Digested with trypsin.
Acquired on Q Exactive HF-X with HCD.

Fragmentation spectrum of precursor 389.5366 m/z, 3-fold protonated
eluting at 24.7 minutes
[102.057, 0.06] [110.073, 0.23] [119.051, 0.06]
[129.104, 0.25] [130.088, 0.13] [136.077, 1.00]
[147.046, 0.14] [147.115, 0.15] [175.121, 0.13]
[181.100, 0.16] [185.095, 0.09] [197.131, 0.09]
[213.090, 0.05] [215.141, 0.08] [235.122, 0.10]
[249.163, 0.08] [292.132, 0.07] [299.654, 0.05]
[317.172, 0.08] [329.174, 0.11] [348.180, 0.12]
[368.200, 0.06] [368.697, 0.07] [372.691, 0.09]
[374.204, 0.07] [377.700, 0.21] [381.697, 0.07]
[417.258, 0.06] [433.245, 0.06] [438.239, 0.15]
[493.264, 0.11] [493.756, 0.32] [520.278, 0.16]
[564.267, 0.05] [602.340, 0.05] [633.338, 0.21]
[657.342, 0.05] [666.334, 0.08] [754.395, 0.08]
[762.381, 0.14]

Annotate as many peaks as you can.
| m/z | ion |
|---|---|
| 102.057 | imm(E) |
| 136.077 | imm(Y) |
| 175.121 | y1 |
| 292.132 | b2 |
| 317.172 | y5(2+) |
| 372.691 | y6-H2O(2+) |
| 381.697 | y6(2+) |
| 417.258 | y3 |
| 438.239 | y7(2+) |
| 493.264 | y8-H2O(2+) |
| 493.756 | y8-NH3(2+) |
| 633.338 | y5 |
| 762.381 | y6 |

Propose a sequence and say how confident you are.
YQIESENKR (prob. 0.99)

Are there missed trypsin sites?
It contains 1, located after K8.